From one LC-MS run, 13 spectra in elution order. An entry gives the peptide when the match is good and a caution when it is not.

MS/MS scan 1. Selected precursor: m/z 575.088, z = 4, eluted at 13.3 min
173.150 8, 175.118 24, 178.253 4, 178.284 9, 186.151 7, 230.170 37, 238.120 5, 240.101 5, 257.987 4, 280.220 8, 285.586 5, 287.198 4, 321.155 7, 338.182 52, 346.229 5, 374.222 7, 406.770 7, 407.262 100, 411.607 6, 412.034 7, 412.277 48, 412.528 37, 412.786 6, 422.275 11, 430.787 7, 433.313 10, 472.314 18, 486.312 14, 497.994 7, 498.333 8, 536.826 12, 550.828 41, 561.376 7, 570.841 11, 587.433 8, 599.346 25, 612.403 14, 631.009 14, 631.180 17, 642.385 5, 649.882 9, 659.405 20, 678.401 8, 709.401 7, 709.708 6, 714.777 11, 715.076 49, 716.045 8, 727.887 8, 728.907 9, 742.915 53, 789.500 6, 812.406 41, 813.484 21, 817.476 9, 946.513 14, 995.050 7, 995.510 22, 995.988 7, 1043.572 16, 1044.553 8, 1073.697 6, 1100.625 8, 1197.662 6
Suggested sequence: [+229.1629]-K[+229.1629]QQQEPTGEPSPK[+229.1629]R
Confidence: 0.98
Elemental formula: C91[13C]12H172N25[15N]3O30
Calculated monoisotopic mass: 2296.3108 Da
Matched intensity: 37%
Cleavages seen: 9 of 13
Protein's organism: Homo sapiens
Explained peaks:
175.118	y1
230.170	cleaved tag
407.262	y5 2+
422.275	b3 2+
486.312	b4 2+
550.828	b5 2+
587.433	b1
599.346	b6 2+
612.403	y3-NH3
649.882	b7 2+
678.401	b8 2+
727.887	y11 2+
742.915	b9 2+
1100.625	b5
1197.662	y9

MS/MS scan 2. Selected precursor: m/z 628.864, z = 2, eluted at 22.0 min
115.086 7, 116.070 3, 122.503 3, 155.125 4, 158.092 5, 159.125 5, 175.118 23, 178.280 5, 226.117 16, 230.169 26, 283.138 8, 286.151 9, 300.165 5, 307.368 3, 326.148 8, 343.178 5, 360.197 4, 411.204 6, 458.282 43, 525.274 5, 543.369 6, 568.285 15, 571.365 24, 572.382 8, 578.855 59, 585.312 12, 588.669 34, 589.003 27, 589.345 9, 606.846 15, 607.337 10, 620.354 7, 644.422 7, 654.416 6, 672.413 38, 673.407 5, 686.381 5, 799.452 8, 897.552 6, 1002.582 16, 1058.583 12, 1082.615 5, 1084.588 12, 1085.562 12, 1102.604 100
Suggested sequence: [+229.1629]-K[+100.0160]LTPQGQR
Confidence: 0.90
Elemental formula: C51[13C]4H94N15[15N]O17
Calculated monoisotopic mass: 1255.7087 Da
Matched intensity: 38%
Cleavages seen: 5 of 7
Explained peaks:
158.092	y1-NH3
175.118	y1
230.169	cleaved tag
283.138	int. PQG
286.151	y2-NH3
343.178	y3-NH3
360.197	y3
458.282	b1
543.369	a2
568.285	y5-NH3
571.365	b2
585.312	y5
620.354	precursor-NH3 2+
644.422	a3
672.413	b3
799.452	y7
1082.615	b7

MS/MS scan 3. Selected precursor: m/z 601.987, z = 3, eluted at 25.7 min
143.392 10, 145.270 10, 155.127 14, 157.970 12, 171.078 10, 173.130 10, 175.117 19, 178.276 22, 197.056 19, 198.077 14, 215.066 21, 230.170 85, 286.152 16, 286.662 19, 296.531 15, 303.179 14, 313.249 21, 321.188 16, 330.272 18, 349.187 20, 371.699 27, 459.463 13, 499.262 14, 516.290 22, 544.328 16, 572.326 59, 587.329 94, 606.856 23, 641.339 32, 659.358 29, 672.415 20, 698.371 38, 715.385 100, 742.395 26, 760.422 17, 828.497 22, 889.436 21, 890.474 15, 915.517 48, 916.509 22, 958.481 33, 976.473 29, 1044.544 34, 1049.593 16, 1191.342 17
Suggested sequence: [+229.1629]-NK[+100.0160]STESLQANVQR
Confidence: 0.90
Elemental formula: C71[13C]4H127N22[15N]O28
Calculated monoisotopic mass: 1802.9325 Da
Matched intensity: 66%
Cleavages seen: 10 of 12
Explained peaks:
175.117	y1
230.170	cleaved tag
286.152	y2-NH3
286.662	b2 2+
303.179	y2
371.699	b4-H2O 2+
499.262	y4-NH3
516.290	y4
544.328	a2
572.326	b2
587.329	y5
641.339	b3-H2O
659.358	b3
698.371	y6-NH3
715.385	y6
742.395	b4-H2O
889.436	b5
915.517	y8
958.481	b6-H2O
976.473	b6
1044.544	y9

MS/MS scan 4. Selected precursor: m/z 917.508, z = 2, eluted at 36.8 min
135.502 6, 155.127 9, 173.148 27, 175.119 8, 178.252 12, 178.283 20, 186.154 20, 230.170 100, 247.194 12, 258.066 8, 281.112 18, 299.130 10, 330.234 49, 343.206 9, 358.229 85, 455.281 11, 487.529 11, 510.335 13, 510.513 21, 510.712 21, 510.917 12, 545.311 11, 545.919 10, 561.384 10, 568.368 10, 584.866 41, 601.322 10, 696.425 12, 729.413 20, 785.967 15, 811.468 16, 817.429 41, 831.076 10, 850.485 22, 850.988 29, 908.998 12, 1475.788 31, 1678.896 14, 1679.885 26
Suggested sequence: [+229.1629]-QPIQK[+229.1629]DSTTLED at M+1
Confidence: 0.99
Elemental formula: C73[13C]8H135N17[15N]2O28
Calculated monoisotopic mass: 1831.9933 Da
Matched intensity: 52%
Cleavages seen: 8 of 11
Protein's organism: Homo sapiens
Explained peaks:
230.170	cleaved tag
330.234	a1
358.229	b1
455.281	b2
568.368	b3
584.866	b6 2+
696.425	b4
729.413	b9 2+
785.967	b10 2+
850.485	b11 2+
850.988	b11 2+ iso1
1475.788	y11

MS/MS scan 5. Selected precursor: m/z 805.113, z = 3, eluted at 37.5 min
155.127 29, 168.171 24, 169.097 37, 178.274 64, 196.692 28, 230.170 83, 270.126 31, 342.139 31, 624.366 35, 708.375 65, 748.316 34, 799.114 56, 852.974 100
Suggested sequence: [+229.1629]-YSLDPENPTK[+229.1629]SCK[+229.1629]SR at M+1
Confidence: 0.60
Alternative assignments: anything else - 0.40
Explained peaks:
230.170	cleaved tag
708.375	b4
799.114	precursor-NH3 3+
852.974	y11 2+

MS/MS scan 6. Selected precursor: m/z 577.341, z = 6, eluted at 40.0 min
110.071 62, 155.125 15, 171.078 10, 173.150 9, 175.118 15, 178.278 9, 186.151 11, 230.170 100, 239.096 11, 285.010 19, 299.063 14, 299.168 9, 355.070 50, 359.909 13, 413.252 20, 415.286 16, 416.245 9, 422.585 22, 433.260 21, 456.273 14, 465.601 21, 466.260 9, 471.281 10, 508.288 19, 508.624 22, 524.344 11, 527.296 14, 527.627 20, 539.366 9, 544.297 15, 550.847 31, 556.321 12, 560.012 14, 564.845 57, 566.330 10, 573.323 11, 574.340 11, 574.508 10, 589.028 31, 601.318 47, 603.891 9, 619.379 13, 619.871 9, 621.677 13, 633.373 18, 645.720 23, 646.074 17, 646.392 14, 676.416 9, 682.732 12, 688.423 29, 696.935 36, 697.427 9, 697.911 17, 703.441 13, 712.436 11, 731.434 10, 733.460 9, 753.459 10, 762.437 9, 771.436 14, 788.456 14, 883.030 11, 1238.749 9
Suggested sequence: [+229.1629]-EGQGLGK[+229.1629]HEQGLSTALSVEK[+229.1629]TSK[+229.1629]R at M+2
Confidence: 0.99
Elemental formula: C138[13C]16H262N38[15N]4O46
Calculated monoisotopic mass: 3455.9872 Da
Matched intensity: 59%
Cleavages seen: 15 of 23
Explained peaks:
110.071	H immonium
175.118	y1
230.170	cleaved tag
359.909	y5 3+
415.286	int. GK[+229.1629]
416.245	b2
422.585	b8 3+
465.601	b9 3+
508.288	b10 3+
508.624	b10 3+ iso1
527.296	b11 3+
527.627	b11 3+ iso1
539.366	y5 2+
544.297	b3
556.321	b7-NH3 2+
560.012	y11 3+
564.845	b7 2+
573.323	a4
589.028	y12 3+
601.318	b4
603.891	y6 2+
633.373	b8 2+
645.720	y14 3+
688.423	y15 3+
696.935	y8 2+
703.441	y4-NH3
731.434	y16 3+
771.436	b6
883.030	y12 2+

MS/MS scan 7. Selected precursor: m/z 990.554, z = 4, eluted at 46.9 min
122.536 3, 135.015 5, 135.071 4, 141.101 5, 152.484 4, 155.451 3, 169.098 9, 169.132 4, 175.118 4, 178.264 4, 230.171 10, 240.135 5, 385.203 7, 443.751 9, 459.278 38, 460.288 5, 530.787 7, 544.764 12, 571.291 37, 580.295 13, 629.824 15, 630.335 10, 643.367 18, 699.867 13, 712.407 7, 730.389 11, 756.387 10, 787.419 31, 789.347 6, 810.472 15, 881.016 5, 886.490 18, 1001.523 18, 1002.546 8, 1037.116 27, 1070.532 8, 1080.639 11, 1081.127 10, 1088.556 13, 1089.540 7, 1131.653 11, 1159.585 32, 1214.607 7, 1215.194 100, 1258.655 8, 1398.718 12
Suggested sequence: [+229.1629]-TQPSSGVDSAVGTLPATSPQSTSVQAK[+229.1629]GTNK[+229.1629]LR at M+1
Confidence: 0.90
Elemental formula: C160[13C]12H292N45[15N]3O57
Calculated monoisotopic mass: 3957.1740 Da
Matched intensity: 63%
Cleavages seen: 13 of 32
Protein's organism: Homo sapiens
Explained peaks:
141.101	int. PA-CO
169.098	int. PA
175.118	y1
230.171	cleaved tag
459.278	b2
643.367	b4
730.389	b5
787.419	b6
810.472	y19 3+
886.490	b7
1001.523	b8
1037.116	y15 2+
1070.532	b9-H2O
1080.639	y16 2+
1088.556	b9
1159.585	b10
1215.194	y19 2+
1258.655	b11
1398.718	b13-H2O

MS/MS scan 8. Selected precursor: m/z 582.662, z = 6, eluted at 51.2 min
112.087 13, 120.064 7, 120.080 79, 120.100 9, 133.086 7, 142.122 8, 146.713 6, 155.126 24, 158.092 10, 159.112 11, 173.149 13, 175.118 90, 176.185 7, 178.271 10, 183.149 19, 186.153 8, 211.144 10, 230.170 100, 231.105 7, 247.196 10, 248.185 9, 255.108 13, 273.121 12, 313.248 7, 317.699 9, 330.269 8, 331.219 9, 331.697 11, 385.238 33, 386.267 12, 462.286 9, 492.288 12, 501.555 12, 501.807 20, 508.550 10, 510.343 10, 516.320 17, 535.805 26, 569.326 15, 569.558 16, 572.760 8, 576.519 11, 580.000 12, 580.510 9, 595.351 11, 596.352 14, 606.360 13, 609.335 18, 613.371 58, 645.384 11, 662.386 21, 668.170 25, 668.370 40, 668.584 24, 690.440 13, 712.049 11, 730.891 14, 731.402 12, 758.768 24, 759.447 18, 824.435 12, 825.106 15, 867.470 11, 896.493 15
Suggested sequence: [+229.1629]-RFEK[+229.1629]PLEEK[+229.1629]GEGGEFSVDRPIIDR
Confidence: 0.90
Elemental formula: C147[13C]12H255N38[15N]3O46
Calculated monoisotopic mass: 3489.9189 Da
Matched intensity: 56%
Cleavages seen: 10 of 23
Protein's organism: Homo sapiens
Explained peaks:
112.087	R-NH3 immonium
120.080	F immonium
158.092	y1-NH3
175.118	y1
183.149	int. PL-CO
211.144	int. PL
230.170	cleaved tag
273.121	y2-NH3
331.697	b3 2+
385.238	y6 2+
386.267	b1
492.288	y8 2+
501.807	b4-NH3 2+
516.320	y4
535.805	y9 2+
595.351	y5-H2O
596.352	y5-NH3
609.335	y10 2+
613.371	y5
662.386	b3
730.891	y13 2+
758.768	b14 3+
867.470	y7-NH3

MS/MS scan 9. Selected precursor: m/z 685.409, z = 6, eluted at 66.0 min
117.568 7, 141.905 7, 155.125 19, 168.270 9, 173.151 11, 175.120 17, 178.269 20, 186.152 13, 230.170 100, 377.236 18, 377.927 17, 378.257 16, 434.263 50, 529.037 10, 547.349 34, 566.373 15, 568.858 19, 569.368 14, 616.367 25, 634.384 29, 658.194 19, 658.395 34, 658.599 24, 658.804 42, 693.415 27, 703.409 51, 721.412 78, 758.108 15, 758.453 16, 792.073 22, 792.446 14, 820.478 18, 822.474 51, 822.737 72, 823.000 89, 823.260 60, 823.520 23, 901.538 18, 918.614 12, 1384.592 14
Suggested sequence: [+229.1629]-FGISSVPTK[+229.1629]GLSSDNK[+229.1629]PMVNLDK[+229.1629]LK[+229.1629]ER at M+1
Confidence: 0.85
Alternative assignments: anything else - 0.15
Elemental formula: C169[13C]20H318N41[15N]5O51S
Calculated monoisotopic mass: 4105.3948 Da
Matched intensity: 43%
Cleavages seen: 8 of 26
Protein's organism: Homo sapiens
Explained peaks:
175.120	y1
230.170	cleaved tag
377.236	b1
377.927	y5 3+
434.263	b2
547.349	b3
566.373	y5 2+
569.368	int. NK[+229.1629]P
616.367	b4-H2O
634.384	b4
693.415	a5
703.409	b5-H2O
721.412	b5
820.478	b6

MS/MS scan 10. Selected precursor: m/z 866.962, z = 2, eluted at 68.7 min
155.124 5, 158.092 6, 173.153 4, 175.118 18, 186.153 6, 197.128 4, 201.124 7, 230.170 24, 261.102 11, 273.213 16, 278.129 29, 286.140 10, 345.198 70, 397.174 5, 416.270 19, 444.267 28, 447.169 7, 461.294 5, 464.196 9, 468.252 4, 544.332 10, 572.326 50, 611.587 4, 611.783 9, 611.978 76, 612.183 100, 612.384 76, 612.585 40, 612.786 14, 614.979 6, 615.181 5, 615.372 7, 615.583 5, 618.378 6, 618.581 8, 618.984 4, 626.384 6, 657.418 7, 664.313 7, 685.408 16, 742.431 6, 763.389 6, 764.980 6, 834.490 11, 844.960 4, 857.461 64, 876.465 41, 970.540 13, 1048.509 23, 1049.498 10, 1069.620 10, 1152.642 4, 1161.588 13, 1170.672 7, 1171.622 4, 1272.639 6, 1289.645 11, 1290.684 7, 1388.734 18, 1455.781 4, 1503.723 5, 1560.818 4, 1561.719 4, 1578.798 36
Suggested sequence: [+229.1629]-DVQIGDIVTVGECR
Confidence: 0.90
Explained peaks:
158.092	y1-NH3
175.118	y1
201.124	int. VT
230.170	cleaved tag
261.102	y2-NH3
278.129	y2
286.140	int. IGD
345.198	b1
416.270	a2
444.267	b2
447.169	y4-NH3
464.196	y4
544.332	a3
572.326	b3
657.418	a4
664.313	y6
685.408	b4
742.431	b5
763.389	y7
857.461	b6
876.465	y8
970.540	b7
1048.509	y10
1069.620	b8
1152.642	b9-H2O
1161.588	y11
1170.672	b9
1272.639	y12-NH3
1289.645	y12
1388.734	y13
1455.781	b12

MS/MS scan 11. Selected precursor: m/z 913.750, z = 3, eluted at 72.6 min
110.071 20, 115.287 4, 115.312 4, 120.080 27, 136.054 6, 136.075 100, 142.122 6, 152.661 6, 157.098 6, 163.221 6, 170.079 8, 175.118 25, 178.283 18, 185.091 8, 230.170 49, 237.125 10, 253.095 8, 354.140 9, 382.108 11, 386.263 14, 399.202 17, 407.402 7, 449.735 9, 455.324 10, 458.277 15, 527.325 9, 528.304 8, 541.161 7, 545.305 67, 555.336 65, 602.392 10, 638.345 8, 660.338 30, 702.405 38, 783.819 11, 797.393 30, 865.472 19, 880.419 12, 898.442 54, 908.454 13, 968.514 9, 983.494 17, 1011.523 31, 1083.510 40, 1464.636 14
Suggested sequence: [+229.1629]-PK[+100.0160]FYCDYCDTYLTHDSPSVR
Confidence: 0.40
Alternative assignments: anything else - 0.60
Explained peaks:
110.071	H immonium
120.080	F immonium
136.075	Y immonium
157.098	int. SP-CO
175.118	y1
185.091	int. SP
230.170	cleaved tag
253.095	int. HD
354.140	int. THD
382.108	int. YCD
399.202	y7 2+
458.277	y4
545.305	y5
555.336	b2
660.338	y6
702.405	b3
797.393	y7
865.472	b4
880.419	y8-H2O
898.442	y8
1011.523	y9
1083.510	b6

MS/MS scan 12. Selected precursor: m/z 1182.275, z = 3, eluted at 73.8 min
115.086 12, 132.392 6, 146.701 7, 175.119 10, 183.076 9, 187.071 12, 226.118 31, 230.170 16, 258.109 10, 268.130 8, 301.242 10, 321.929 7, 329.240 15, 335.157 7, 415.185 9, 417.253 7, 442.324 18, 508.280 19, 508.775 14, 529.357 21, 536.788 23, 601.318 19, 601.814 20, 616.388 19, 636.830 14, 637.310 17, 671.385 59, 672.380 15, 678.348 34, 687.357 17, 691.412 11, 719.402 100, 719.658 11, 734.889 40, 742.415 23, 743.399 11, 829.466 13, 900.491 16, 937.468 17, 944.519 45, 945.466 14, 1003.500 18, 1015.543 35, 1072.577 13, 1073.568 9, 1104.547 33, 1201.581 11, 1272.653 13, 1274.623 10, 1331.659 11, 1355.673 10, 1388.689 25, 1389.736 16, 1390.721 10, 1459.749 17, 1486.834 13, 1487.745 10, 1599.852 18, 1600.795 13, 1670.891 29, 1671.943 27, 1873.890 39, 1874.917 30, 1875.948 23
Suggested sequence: [+229.1629]-VLSSCPQAGEATLLAPSTEAGGGLTCASAPQGTLR at M+1
Confidence: 0.90
Protein's organism: Homo sapiens
Explained peaks:
175.119	y1
187.071	int. GE
226.118	int. PQ
230.170	cleaved tag
258.109	int. AGE
301.242	a1
329.240	b1
415.185	int. PSTE
442.324	b2
529.357	b3
616.388	b4
671.385	y6
719.402	b5
742.415	y7
829.466	y8
900.491	y9
937.468	y20 2+
944.519	b7
1003.500	y10
1015.543	b8
1072.577	b9
1104.547	y11
1272.653	b11
1331.659	y14
1355.673	b12-H2O
1388.689	y15
1459.749	y16
1599.852	b14
1670.891	b15
1873.890	y20

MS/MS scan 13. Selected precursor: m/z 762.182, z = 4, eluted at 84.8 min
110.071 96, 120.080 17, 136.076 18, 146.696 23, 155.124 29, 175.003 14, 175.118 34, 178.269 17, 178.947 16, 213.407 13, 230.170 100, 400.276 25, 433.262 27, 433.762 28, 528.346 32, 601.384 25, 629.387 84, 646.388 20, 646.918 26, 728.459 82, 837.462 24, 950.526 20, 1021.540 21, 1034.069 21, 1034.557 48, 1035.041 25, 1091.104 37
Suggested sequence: [+229.1629]-GLQTVHINENFAK[+229.1629]LAEALYIADR at M+1
Confidence: 0.90
Elemental formula: C132[13C]8H224N34[15N]2O39
Calculated monoisotopic mass: 3043.6860 Da
Matched intensity: 63%
Cleavages seen: 8 of 22
Explained peaks:
110.071	H immonium
120.080	F immonium
136.076	Y immonium
175.118	y1
230.170	cleaved tag
400.276	b2
433.262	b6 2+
433.762	b6 2+ iso1
528.346	b3
629.387	b4
728.459	b5
1021.540	y9
1034.069	y16 2+

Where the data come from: Organisms in this study: Homo sapiens and Rattus norvegicus. Digestion protease: Arg-C. How were the spectra acquired? On Orbitrap Fusion Lumos, using HCD.